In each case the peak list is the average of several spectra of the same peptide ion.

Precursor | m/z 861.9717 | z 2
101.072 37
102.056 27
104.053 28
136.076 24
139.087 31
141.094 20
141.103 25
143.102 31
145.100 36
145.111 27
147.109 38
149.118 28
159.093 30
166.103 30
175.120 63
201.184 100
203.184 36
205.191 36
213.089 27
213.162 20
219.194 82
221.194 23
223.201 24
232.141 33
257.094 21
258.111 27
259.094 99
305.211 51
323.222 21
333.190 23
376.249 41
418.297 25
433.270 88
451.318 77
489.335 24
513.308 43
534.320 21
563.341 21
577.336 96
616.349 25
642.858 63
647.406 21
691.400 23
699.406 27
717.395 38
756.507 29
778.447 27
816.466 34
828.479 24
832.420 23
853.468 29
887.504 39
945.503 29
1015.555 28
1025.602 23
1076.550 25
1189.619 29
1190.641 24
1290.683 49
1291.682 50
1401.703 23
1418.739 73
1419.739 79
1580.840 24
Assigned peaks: 101.07 -> immonium Q | 102.06 -> immonium E | 104.05 -> immonium M | 175.12 -> y1 | 305.21 -> whole tag | 333.19 -> y3 | 433.27 -> b1 | 534.32 -> b2 | 647.41 -> b3 | 778.45 -> b4 | 832.42 -> y7 | 853.47 -> prec-NH3 2+ | 945.50 -> y8 | 1076.55 -> y9 | 1189.62 -> y10 | 1190.64 -> y10 isotope | 1290.68 -> y11 | 1291.68 -> y11 isotope
Best hit: [+304.2054]-QTLMLELQEASR
Estimated confidence: very high
Close rivals: none in contention
Modified residues: an iTRAQ 8-plex tag on the N-terminus | Molecular formula: C66[13C]7H127N20[15N]O24S | Calculated monoisotopic mass: 1721.9289 Da | Bonds covered: 7 of 11 | Species: Escherichia coli | Order taken from the database: E6-E9, A10-S11

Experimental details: Organism(s): Escherichia coli. Spectra were acquired by HCD fragmentation.